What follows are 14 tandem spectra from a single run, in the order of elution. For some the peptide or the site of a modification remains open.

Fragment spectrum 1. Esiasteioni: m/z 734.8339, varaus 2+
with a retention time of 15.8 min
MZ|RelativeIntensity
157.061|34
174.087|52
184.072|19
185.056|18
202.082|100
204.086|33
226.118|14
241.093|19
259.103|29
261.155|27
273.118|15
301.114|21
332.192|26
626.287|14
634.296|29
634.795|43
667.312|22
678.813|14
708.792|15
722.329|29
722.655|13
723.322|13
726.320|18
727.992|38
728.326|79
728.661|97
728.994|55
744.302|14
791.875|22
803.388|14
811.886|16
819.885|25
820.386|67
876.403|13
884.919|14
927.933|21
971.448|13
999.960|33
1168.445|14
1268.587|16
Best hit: GGSPGSHSHTTMANK [low, 40%] or something unlisted [low, 60%]
Assignments:
| m/z | ion |
|---|---|
| 174.087 | a3 |
| 184.072 | b3-H2O |
| 202.082 | b3 |
| 261.155 | y2 |
| 332.192 | y3 |
| 634.296 | y12(2+) |
| 634.795 | y12(2+) 13C |
| 726.320 | precursor-NH3(2+) |

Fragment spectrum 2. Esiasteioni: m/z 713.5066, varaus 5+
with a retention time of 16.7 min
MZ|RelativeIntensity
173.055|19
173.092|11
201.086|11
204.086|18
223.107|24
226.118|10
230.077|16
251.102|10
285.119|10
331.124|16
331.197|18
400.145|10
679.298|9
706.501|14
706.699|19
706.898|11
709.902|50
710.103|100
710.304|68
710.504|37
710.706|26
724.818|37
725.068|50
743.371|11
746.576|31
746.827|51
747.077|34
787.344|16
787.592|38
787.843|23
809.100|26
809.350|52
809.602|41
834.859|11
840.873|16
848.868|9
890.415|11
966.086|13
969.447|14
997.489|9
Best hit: DGGTSYSPQENSHN[+0.9840]HSALHSSNSHSSNPSNNPSK [very low, 25%] or DGGTSYSPQEN[+0.9840]SHNHSALHSSNSHSSNPSNNPSK [very low, 20%] or something unlisted [low, 55%]
The site of the modification is ambiguous.
Assignments (first sequence):
| m/z | ion |
|---|---|
| 173.055 | b2 |
| 230.077 | b3 |
| 331.124 | b4 |
| 331.197 | y3 |
| 400.145 | b5-H2O |
| 709.902 | precursor-H2O(5+) |
| 710.103 | precursor-NH3(5+) |
| 710.304 | precursor-NH3(5+) 13C |
| 710.504 | precursor-NH3(5+) 13C2 |
| 710.706 | precursor-NH3(5+) 13C3 |
| 743.371 | y7 |
| 840.873 | y16(2+) |
| 966.086 | y27(3+) |

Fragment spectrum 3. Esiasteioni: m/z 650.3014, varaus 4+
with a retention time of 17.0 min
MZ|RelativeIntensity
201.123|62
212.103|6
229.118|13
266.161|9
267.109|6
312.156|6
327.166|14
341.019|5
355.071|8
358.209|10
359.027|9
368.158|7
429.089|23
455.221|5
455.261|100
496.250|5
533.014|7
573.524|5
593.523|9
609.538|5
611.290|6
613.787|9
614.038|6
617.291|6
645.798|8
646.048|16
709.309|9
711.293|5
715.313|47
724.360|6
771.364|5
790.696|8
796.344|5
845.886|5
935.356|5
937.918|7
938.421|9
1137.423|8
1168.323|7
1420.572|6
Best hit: DLTEHKPSVSN[+0.9840]HTQDHSNDPPNK [moderate, 70%] or DLTEHKPSVSNHTQ[+0.9840]DHSNDPPNK [very low, 10%] or something unlisted [very low, 20%]
The site of the modification is ambiguous.
Assignments (first sequence):
| m/z | ion |
|---|---|
| 201.123 | a2 |
| 212.103 | internal-PN |
| 229.118 | b2 |
| 266.161 | internal-HK |
| 267.109 | internal-EH |
| 312.156 | b3-H2O |
| 358.209 | y3 |
| 368.158 | internal-TEH |
| 455.261 | y4 |
| 496.250 | internal-TEHK |
| 645.798 | precursor-H2O(4+) |
| 646.048 | precursor-NH3(4+) |
| 715.313 | b19(3+) |
| 724.360 | b6 |
| 771.364 | y7 |
| 790.696 | y21(3+) |
| 796.344 | y14(2+) |
| 845.886 | b15(2+) |
| 937.918 | y17(2+) |
| 938.421 | y17(2+) 13C |

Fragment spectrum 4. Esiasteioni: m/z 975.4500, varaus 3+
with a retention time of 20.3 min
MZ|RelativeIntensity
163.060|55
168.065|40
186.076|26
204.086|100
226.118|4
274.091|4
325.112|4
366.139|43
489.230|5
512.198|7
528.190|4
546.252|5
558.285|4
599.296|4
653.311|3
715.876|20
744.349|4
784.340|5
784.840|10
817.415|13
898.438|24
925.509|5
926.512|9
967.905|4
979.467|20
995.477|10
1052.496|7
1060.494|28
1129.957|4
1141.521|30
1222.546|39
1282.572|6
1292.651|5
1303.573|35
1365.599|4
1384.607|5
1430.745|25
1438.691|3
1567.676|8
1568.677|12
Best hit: no confident match

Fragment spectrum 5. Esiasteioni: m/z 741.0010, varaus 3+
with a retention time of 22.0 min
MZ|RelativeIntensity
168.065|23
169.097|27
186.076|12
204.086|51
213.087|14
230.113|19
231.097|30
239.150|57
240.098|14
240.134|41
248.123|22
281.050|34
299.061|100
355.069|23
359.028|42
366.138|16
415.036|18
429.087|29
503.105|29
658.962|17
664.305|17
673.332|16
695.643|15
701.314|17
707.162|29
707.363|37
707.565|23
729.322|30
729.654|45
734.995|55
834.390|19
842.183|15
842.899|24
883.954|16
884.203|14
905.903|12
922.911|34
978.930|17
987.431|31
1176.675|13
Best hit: QKPATETSMNTASHSLC[+57.0215]EQT [low, 60%] or something unlisted [low, 40%]
Assignments:
| m/z | ion |
|---|---|
| 169.097 | b3-NH3(2+) |
| 230.113 | y2-H2O |
| 231.097 | y2-NH3 |
| 239.150 | b2-H2O |
| 240.134 | b2-NH3 |
| 248.123 | y2 |
| 734.995 | precursor-H2O(3+) |
| 834.390 | b16-NH3(2+) |
| 842.899 | b16(2+) |
| 922.911 | b17(2+) |
| 978.930 | b18-NH3(2+) |
| 987.431 | b18(2+) |

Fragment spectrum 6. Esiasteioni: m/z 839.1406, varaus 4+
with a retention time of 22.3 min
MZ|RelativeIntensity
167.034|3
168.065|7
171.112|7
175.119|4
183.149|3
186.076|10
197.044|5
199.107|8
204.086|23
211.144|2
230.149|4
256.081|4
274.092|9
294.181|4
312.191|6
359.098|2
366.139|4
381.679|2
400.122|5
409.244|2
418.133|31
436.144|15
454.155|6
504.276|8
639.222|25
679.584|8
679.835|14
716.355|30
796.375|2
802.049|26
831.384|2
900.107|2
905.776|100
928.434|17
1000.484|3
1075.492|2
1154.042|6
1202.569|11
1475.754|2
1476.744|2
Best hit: no reliable match

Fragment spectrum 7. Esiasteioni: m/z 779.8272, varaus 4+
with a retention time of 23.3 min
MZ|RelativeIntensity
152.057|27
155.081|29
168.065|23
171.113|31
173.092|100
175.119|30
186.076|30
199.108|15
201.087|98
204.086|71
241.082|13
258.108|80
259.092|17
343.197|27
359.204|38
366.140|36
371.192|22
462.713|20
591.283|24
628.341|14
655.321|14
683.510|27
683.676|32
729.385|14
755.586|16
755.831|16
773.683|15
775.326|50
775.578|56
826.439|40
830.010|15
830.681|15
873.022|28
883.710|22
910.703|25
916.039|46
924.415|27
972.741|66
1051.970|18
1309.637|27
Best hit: AEGLEEADTGASGC[+57.0215]HSHPEEQPTSIS[+79.9663]PSR [low, 60%] or AEGLEEADTGASGC[+57.0215]HSHPEEQPTS[+79.9663]ISPSR [very low, 25%]
The site of the modification is ambiguous.
Assignments (first sequence):
| m/z | ion |
|---|---|
| 171.113 | internal-GL |
| 173.092 | a2 |
| 175.119 | y1 |
| 199.108 | internal-PT |
| 201.087 | b2 |
| 241.082 | internal-EE-H2O |
| 258.108 | b3 |
| 259.092 | internal-EE |
| 343.197 | a4 |
| 359.204 | y3 |
| 371.192 | b4 |
| 462.713 | y8(2+) |
| 628.341 | y6-H3PO4 |
| 655.321 | y12-H3PO4(2+) |
| 729.385 | y7-H3PO4 |
| 775.326 | precursor-H2O(4+) |
| 775.578 | precursor-NH3(4+) |
| 826.439 | y8-H3PO4 |
| 830.010 | y23(3+) |
| 873.022 | y24(3+) |
| 916.039 | y25(3+) |
| 924.415 | y8 |
| 972.741 | y27(3+) |
| 1051.970 | y20-H3PO4(2+) |
| 1309.637 | y12-H3PO4 |

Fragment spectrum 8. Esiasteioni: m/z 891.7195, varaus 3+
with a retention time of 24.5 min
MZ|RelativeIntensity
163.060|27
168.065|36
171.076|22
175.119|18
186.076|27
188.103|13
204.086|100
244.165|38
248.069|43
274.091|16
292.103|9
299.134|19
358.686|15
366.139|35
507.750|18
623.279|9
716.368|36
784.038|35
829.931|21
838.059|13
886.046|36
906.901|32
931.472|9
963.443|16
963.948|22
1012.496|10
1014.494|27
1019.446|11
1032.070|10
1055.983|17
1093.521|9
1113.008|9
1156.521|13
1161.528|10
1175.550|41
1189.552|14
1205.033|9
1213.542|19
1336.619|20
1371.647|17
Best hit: SC[+57.0215]NSNGQLGSC[+57.0215]HPLTGDC[+57.0215]INQEPK [high, 90%]
Assignments:
| m/z | ion |
|---|---|
| 244.165 | y2 |
| 248.069 | b2 |
| 886.046 | precursor-NH3(3+) |
| 906.901 | y16(2+) |
| 963.443 | y17(2+) |
| 963.948 | y17(2+) 13C |
| 1055.983 | y19(2+) |
| 1113.008 | y20(2+) |
| 1156.521 | y21(2+) |
| 1161.528 | y10 |
| 1205.033 | y22-NH3(2+) |
| 1213.542 | y22(2+) |
| 1371.647 | y12 |

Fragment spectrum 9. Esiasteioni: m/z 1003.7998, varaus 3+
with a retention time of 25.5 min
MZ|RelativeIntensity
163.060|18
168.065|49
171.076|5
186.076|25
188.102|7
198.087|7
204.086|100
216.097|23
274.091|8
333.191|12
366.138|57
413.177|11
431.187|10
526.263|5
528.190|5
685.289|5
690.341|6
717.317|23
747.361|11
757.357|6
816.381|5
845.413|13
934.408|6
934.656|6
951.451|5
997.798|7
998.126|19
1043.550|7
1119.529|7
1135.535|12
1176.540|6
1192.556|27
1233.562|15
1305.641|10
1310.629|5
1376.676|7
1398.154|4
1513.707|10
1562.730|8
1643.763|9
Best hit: NTNTINN[+0.9840]GTQQQAQSM[+15.9949]TTTIKPGDDWK [low, 60%] or NTNTINNGTQQQ[+0.9840]AQSM[+15.9949]TTTIKPGDDWK [very low, 5%] or NTNTINNGTQQ[+0.9840]QAQSM[+15.9949]TTTIKPGDDWK [very low, 5%] or NTNTINNGTQ[+0.9840]QQAQSM[+15.9949]TTTIKPGDDWK [very low, 5%] or something unlisted [very low, 25%]
The site of the modification is ambiguous.
Assignments (first sequence):
| m/z | ion |
|---|---|
| 188.102 | a2 |
| 198.087 | b2-H2O |
| 216.097 | b2 |
| 333.191 | y2 |
| 413.177 | b4-H2O |
| 431.187 | b4 |
| 526.263 | b5-H2O |
| 717.317 | y6 |
| 845.413 | y7 |
| 997.798 | precursor-H2O(3+) |
| 998.126 | precursor-NH3(3+) |
| 1176.540 | y21(2+) |
| 1233.562 | y22(2+) |

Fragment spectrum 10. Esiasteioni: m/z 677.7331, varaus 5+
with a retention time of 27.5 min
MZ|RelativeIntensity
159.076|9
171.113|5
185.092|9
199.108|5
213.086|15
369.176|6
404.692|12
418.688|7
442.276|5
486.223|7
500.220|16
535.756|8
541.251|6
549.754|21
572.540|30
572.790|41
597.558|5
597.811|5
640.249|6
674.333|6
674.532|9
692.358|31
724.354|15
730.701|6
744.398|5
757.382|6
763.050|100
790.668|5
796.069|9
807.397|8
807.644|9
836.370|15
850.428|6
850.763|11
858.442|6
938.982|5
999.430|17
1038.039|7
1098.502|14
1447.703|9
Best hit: SASPHC[+57.0215]PVYVPDPTSTIKPGPNSHNSNTPGIR [high, 90%]
Assignments:
| m/z | ion |
|---|---|
| 159.076 | b2 |
| 171.113 | internal-GI |
| 185.092 | internal-SP |
| 199.108 | internal-PT |
| 213.086 | internal-PD |
| 418.688 | b8(2+) |
| 442.276 | y4 |
| 500.220 | b9(2+) |
| 549.754 | b10(2+) |
| 640.249 | b6 |
| 674.333 | precursor-NH3(5+) |
| 674.532 | precursor-NH3(5+) 13C |
| 692.358 | y20(3+) |
| 724.354 | y14(2+) |
| 730.701 | y21(3+) |
| 744.398 | y7 |
| 763.050 | y22(3+) |
| 796.069 | y23(3+) |
| 836.370 | b8 |
| 850.428 | y24(3+) |
| 850.763 | y24(3+) 13C |
| 858.442 | y8 |
| 938.982 | y18(2+) |
| 999.430 | b9 |
| 1038.039 | y20(2+) |
| 1098.502 | b10 |
| 1447.703 | y14 |

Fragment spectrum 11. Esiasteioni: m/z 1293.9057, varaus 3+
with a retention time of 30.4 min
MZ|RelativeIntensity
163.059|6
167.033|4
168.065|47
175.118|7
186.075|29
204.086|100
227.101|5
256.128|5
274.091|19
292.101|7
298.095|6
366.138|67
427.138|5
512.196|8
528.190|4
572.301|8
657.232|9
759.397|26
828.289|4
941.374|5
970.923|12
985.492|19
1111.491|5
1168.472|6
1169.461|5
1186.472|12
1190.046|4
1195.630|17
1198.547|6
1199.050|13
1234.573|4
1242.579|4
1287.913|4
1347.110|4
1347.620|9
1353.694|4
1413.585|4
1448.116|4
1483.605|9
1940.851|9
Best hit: C[+57.0215]HESQGELSSAPEAPGTQEGPTC[+57.0215]DGTPLPEPGTSELR as its M+1 isotope [moderate, 75%] or C[+57.0215]HESQGELSSAPEAPGTQ[+0.9840]EGPTC[+57.0215]DGTPLPEPGTSELR [very low, 10%]
The 1 Da shift has two readings: isotope or deamidation.
Assignments (first sequence):
| m/z | ion |
|---|---|
| 175.118 | y1 |
| 256.128 | internal-SAP |
| 298.095 | b2 |
| 427.138 | b3 |
| 759.397 | y7 |
| 828.289 | b7 |
| 941.374 | b8 |
| 985.492 | y9 |
| 1168.472 | b11-H2O |
| 1186.472 | b11 |
| 1190.046 | y23-NH3(2+) |
| 1195.630 | y11 |
| 1198.547 | y23(2+) |
| 1199.050 | y23(2+) 13C |
| 1347.110 | y26(2+) |
| 1347.620 | y26(2+) 13C |
| 1353.694 | y13 |
| 1483.605 | b14 |

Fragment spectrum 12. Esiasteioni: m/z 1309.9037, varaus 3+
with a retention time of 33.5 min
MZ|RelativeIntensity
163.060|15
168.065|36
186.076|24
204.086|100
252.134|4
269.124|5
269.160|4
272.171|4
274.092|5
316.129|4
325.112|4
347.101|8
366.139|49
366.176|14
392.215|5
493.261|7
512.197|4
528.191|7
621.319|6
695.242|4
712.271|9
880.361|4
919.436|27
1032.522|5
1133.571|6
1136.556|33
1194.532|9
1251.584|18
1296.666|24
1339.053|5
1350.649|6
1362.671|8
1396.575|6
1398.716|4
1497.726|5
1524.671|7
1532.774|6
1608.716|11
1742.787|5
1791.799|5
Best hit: ADC[+57.0215]PPGNPAPTSNHGPDATEAEEDFVDPW[+31.9898]TVQTSSAK [very low, 35%] or something unlisted [moderate, 65%]
Assignments:
| m/z | ion |
|---|---|
| 252.134 | internal-PPG |
| 269.124 | internal-PGN |
| 347.101 | b3 |
| 366.176 | internal-PPGN |
| 392.215 | y4 |
| 493.261 | y5 |
| 621.319 | y6 |
| 695.242 | b7-NH3 |
| 712.271 | b7 |
| 880.361 | b9 |
| 1136.556 | y10 |
| 1194.532 | y34(3+) |
| 1251.584 | y11 |
| 1339.053 | b26(2+) |
| 1350.649 | y12 |
| 1396.575 | b27(2+) |
| 1497.726 | y13 |
| 1524.671 | y28(2+) |
| 1608.716 | y30(2+) |
| 1742.787 | y33(2+) |

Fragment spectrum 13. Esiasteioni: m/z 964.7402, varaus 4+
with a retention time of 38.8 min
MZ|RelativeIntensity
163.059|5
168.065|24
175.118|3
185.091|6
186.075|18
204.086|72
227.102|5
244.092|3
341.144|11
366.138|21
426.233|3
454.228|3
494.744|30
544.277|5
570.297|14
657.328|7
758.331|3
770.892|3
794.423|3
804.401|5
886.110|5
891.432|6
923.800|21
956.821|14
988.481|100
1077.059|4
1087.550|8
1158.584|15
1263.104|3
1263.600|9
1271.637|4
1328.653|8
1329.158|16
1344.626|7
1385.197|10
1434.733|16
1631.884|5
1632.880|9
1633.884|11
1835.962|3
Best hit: DSQN[+0.9840]GAIAPGHVSVIRPPQNLYPENIVPSFSPGPSGR [high, 85%] or something unlisted [very low, 15%]
Assignments:
| m/z | ion |
|---|---|
| 175.118 | y1 |
| 185.091 | internal-PS |
| 227.102 | internal-PE |
| 244.092 | internal-QN[+0.9840] |
| 341.144 | internal-PEN |
| 454.228 | internal-PENI |
| 494.744 | y10(2+) |
| 544.277 | y11(2+) |
| 570.297 | y6 |
| 657.328 | y7 |
| 758.331 | b8 |
| 770.892 | y15(2+) |
| 804.401 | y8 |
| 886.110 | b25(3+) |
| 891.432 | y9 |
| 923.800 | b26(3+) |
| 956.821 | b27(3+) |
| 988.481 | y10 |
| 1077.059 | b21(2+) |
| 1087.550 | y11 |
| 1158.584 | b22(2+) |
| 1271.637 | b24(2+) |
| 1328.653 | b25(2+) |
| 1329.158 | b25(2+) 13C |
| 1385.197 | b26(2+) |
| 1434.733 | b27(2+) |
| 1632.880 | y31-H2O(2+) |

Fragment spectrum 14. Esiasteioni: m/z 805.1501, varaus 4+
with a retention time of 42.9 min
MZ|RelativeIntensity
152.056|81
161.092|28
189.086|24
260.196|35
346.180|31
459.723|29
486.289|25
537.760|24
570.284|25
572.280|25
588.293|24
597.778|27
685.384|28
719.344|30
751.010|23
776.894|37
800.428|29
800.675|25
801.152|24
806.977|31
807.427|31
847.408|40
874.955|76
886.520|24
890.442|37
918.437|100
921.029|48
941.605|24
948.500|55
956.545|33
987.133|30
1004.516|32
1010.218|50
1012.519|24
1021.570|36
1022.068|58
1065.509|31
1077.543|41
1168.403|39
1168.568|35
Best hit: DARAGTFQAFEQFGQQLLAHGHYASPEIK [high, 90%]
Assignments:
| m/z | ion |
|---|---|
| 260.196 | y2 |
| 459.723 | b9(2+) |
| 486.289 | y4 |
| 572.280 | b6 |
| 597.778 | b11(2+) |
| 719.344 | b7 |
| 807.427 | y7 |
| 847.408 | b8 |
| 874.955 | y16(2+) |
| 890.442 | a9 |
| 918.437 | b9 |
| 1012.519 | y18(2+) |
| 1065.509 | b10 |

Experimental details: Proteins digested either in solution (ISD) or by protein aggregation capture (PAC); optional plasma pretreatments coded SMSC and RPR; LC-MS/MS proteomics. Proteins were subjected to digestion with trypsin. Ion dissociation was performed by HCD.